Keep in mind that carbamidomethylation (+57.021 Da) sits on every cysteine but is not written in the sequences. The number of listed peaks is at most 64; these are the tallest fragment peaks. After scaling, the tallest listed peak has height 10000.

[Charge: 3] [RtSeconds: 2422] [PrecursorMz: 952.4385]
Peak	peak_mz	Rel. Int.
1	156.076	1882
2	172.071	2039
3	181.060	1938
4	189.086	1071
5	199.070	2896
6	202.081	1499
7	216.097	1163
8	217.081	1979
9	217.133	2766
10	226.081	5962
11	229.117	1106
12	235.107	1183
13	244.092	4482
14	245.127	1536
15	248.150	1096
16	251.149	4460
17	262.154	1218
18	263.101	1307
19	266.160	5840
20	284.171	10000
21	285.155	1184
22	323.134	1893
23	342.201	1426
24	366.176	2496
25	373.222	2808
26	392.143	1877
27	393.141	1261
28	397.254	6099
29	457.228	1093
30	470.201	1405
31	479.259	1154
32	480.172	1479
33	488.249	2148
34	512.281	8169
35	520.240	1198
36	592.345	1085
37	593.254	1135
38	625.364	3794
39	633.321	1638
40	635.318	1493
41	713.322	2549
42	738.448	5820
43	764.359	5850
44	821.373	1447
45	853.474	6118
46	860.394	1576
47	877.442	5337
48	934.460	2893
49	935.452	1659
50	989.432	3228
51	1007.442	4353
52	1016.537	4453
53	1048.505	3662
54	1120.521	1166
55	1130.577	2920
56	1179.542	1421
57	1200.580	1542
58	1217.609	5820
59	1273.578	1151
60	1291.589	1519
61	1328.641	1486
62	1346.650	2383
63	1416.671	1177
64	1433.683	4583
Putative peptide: ENPFKDFEIGNMSESNYDLIDLHK (prob. 99%)
Modified residues: none; Elemental formula: C126H187N31O43S; Monoisotopic mass: 2854.3120 Da; Cleavages seen: 15 of 23; Taxon: Flavobacterium johnsoniae; Precursor neutral mass: 2854.294 Da; Order not shown by the fragments: E1-N2, P3-E8, G10-N11, H23-K24
Ion assignments: 284.171 y2; 512.281 y4; 853.474 y7; 397.254 y3; 226.081 b2-18; 764.359 internal PFKDFE; 266.160 y2-18; 738.448 y6; 1217.609 y10; 1433.683 y12; 244.092 b2; 251.149 internal LH; 1016.537 y8; 1007.442 b8; 625.364 y5; 989.432 b8-18; 1130.577 y9; 199.070 internal SE-18; 373.222 internal PFK; 217.133 internal PF-28; 713.322 b6-18; 366.176 internal DLH; 1346.650 y11; 488.249 internal PFKD; 172.071 internal GN; 217.081 internal SE; 323.134 b3-18; 392.143 internal DFE; 860.394 b7-18; 1200.580 y10-17; 245.127 internal PF; 1291.589 b11; 202.081 internal SN; 635.318 internal PFKDF; 1328.641 y11-18; 480.172 internal SNYD; 342.201 internal DLI; 470.201 b4-18; 263.101 internal DF; 393.141 internal NYD; 520.240 internal KDFE; 285.155 internal IGN; 235.107 internal DF-28; 1120.521 b9; 216.097 a2; 479.259 internal IDLH; 1273.578 b11-18; 229.117 internal DL; 457.228 internal DLID; 189.086 internal SE-28

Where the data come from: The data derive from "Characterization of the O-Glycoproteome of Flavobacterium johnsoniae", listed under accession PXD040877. The sample was obtained from Flavobacterium johnsoniae UW101. Sample conditions: strain: UW101; material: soluble fraction; extract: SDS-PAGE gel bands, trypsin digest. Peptides were generated by digestion with trypsin. Spectrometer: Orbitrap Fusion Lumos.